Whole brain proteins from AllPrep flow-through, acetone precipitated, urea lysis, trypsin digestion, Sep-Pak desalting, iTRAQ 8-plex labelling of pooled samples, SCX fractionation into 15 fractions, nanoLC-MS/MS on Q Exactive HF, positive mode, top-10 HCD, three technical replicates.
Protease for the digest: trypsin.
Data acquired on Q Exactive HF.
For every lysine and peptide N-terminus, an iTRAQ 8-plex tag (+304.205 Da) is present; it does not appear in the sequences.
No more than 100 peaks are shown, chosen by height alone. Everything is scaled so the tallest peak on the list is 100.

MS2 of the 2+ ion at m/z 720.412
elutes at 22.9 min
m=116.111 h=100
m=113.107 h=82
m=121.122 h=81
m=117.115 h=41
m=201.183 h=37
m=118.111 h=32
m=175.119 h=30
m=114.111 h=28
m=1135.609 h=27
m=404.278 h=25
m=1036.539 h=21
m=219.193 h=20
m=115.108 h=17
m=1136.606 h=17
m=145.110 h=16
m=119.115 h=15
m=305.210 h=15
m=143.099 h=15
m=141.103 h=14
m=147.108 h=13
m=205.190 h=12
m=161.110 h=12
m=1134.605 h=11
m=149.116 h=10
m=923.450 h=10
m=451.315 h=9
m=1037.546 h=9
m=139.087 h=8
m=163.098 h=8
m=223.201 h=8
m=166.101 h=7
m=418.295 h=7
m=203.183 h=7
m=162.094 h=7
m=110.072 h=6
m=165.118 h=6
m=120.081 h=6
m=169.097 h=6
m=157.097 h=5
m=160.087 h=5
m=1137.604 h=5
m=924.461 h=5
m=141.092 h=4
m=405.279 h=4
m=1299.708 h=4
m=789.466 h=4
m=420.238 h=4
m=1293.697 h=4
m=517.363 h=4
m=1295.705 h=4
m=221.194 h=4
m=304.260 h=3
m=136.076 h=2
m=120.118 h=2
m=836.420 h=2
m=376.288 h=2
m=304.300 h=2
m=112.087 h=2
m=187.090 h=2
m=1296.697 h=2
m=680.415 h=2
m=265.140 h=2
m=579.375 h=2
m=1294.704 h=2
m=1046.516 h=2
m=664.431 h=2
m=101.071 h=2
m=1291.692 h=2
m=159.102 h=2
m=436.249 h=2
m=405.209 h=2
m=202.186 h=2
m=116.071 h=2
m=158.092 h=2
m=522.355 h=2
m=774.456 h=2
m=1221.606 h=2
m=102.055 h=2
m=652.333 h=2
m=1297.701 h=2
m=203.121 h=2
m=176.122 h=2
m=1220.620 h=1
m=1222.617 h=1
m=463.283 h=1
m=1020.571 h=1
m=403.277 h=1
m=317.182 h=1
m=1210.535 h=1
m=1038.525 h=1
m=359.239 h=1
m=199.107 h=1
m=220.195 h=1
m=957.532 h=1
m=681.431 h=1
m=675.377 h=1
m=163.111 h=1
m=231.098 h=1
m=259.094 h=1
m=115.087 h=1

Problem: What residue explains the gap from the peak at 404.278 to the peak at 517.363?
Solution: Gap of 113.085 observed, consistent with residue mass 113.084 for leucine or isoleucine (L/I).

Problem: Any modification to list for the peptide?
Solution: No.

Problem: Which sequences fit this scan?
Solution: VISGQFVTER (confidence 99%)

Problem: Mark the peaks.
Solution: 175.119 -> y1, 405.209 -> y3, 836.420 -> y7, 923.450 -> y8, 1036.539 -> y9, 404.278 -> b1, 517.363 -> b2, 789.466 -> b5, 158.092 -> y1-NH3, 376.288 -> a1, 101.071 -> imm Q, 102.055 -> imm E, 112.087 -> imm R-NH3, 305.210 -> intact tag, 113.107 -> tag reporter, 114.111 -> tag reporter, 115.108 -> tag reporter, 116.111 -> tag reporter, 117.115 -> tag reporter, 118.111 -> tag reporter, 119.115 -> tag reporter, 120.118 -> tag reporter, 121.122 -> tag reporter, 176.122 -> y1 M+1, 405.279 -> b1 M+1, 924.461 -> y8 M+1, 1037.546 -> y9 M+1

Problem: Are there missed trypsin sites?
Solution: It has none.